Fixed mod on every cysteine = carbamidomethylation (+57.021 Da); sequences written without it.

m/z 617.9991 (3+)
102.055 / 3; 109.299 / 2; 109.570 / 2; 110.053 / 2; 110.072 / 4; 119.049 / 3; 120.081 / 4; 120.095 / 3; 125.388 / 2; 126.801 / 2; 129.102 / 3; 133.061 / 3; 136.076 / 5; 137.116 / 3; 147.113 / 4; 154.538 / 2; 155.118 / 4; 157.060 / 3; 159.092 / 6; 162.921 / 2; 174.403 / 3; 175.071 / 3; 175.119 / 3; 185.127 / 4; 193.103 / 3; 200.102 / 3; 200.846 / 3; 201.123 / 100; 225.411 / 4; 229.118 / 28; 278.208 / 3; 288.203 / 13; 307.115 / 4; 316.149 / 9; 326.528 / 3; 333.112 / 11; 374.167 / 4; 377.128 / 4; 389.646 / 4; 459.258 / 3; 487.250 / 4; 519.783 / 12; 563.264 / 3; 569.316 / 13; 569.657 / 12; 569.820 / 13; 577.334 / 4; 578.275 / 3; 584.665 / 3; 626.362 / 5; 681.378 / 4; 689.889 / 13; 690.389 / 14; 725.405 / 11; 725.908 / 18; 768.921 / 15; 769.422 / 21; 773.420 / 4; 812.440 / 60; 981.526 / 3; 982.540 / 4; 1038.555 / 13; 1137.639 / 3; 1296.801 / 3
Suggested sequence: N[Deamidated]ISSAQIVGPGPKPEASAK
Certainty: probable, 90%
Modifications: deamidation on N1; Theoretical neutral mass: 1850.9738 Da; Matched intensity: 70%; Protein: IST1 homolog (IST1, P53990); Taxon: Homo sapiens; Observed mass: 1850.975 Da
Identified fragments: 147.113 is y1, 981.526 is y10, 1038.555 is y11, 519.783 is y11^2, 569.316 is y12^2, 689.889 is y14^2, 725.405 is y15^2, 768.921 is y16^2, 812.440 is y17^2, 229.118 is b2, 316.149 is b3, 129.102 is y1-H2O, 487.250 is y5-H2O, 681.378 is y14-NH3^2, 201.123 is a2, 157.060 is int(SS-H2O), 175.071 is int(SS), 200.102 is int(AQ), 374.167 is int(SSAQ), 102.055 is immonium E, 569.820 is y12^2 iso1, 690.389 is y14^2 iso1, 725.908 is y15^2 iso1, 769.422 is y16^2 iso1

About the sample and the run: The sample was sourced from Homo sapiens. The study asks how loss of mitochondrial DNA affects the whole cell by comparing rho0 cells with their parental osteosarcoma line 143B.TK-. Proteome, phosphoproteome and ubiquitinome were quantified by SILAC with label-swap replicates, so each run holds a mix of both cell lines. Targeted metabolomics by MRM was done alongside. Experimental condition: material: cells; strain: 143B.TK- and its rho0 derivative (mixed); method: SILAC labelling, Q Exactive; silac mix: rho0 cells versus parental 143B.TK- cells. Digest: trypsin. MS2 fragmentation method: HCD.